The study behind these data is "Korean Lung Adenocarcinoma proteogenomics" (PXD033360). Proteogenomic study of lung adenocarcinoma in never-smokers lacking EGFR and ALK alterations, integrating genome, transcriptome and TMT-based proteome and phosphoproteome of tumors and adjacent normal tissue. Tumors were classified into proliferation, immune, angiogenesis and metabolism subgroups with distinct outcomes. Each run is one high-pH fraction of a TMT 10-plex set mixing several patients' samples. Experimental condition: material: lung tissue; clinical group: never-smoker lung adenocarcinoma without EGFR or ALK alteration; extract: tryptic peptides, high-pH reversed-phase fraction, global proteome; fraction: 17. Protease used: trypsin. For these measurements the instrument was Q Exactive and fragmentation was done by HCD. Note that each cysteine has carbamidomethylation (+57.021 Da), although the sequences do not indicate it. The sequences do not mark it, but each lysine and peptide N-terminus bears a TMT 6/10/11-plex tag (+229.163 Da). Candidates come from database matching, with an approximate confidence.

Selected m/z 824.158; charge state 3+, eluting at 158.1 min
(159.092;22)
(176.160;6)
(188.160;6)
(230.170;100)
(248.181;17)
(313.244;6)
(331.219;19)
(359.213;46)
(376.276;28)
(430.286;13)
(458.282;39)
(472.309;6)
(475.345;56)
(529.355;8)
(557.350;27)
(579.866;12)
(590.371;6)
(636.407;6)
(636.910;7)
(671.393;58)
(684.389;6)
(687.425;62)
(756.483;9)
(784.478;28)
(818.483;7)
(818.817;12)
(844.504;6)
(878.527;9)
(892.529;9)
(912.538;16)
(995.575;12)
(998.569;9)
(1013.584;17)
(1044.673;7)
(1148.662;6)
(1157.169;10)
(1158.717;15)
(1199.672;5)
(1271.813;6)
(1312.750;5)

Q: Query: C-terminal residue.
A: Lysine, symbol K.

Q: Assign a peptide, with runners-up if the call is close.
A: EVVNIQTWINKPDVK
Chance of being right: 99%

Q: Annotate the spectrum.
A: 376.28 is y1; 475.35 is y2; 590.37 is y3; 687.43 is y4; 1044.67 is y5; 1158.72 is y6; 579.87 is y6^2+; 1271.81 is y7; 636.41 is y7^2+; 359.21 is b1; 458.28 is b2; 557.35 is b3; 671.39 is b4; 784.48 is b5; 912.54 is b6; 1013.58 is b7; 1199.67 is b8; 1312.75 is b9; 892.53 is b11^2+; 998.57 is b13^2+; 995.58 is b7-18; 331.22 is a1; 430.29 is a2; 529.36 is a3; 756.48 is a5; 818.48 is precursor-17^3+; 472.31 is int. NK; 684.39 is int. NKPD; 159.09 is immonium W; 230.17 is intact tag; 636.91 is y7^2+ M+1; 818.82 is precursor-17^3+ M+1

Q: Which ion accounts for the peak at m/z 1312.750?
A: At m/z 1312.750: b9, corresponding to the first 9 residues (EVVNIQTWI), charge 1+.

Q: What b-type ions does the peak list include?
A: b1, b2, b3, b4, b5, b6, b7, b8, b9, b11 and b13.